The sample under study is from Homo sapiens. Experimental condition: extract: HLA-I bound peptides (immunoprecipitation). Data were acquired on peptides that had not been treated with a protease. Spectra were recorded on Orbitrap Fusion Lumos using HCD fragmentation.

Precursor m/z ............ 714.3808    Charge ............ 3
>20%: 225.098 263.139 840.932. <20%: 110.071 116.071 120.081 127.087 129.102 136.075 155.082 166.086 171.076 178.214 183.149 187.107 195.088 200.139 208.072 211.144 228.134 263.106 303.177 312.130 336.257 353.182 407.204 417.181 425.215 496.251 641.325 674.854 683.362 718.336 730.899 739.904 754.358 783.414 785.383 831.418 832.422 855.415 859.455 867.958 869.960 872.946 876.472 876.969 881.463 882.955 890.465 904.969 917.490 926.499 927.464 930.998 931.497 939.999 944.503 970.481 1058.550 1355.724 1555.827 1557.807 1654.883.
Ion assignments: 110.07 imm H; 120.08 imm F; 166.09 y1; 200.14 internal AK; 225.10 b2; 263.14 y2; 312.13 b3; 407.20 b4-18; 425.22 b4; 496.25 b5; 683.36 b13^2+; 730.90 b14-18^2+; 739.90 b14^2+; 783.41 b15^2+; 832.42 b16-17^2+; 840.93 b16^2+; 881.46 b17-18^2+; 890.47 b17^2+; 931.00 b18-18^2+; 931.50 b18-18^2+ isotope; 940.00 b18^2+
Rank 1: SHSLAKKAQDEGLLSDVVPF
Match confidence: firm
Modified residues: none | Intensity explained: 64% | Organism: Homo sapiens | Measured neutral mass: 2140.121 Da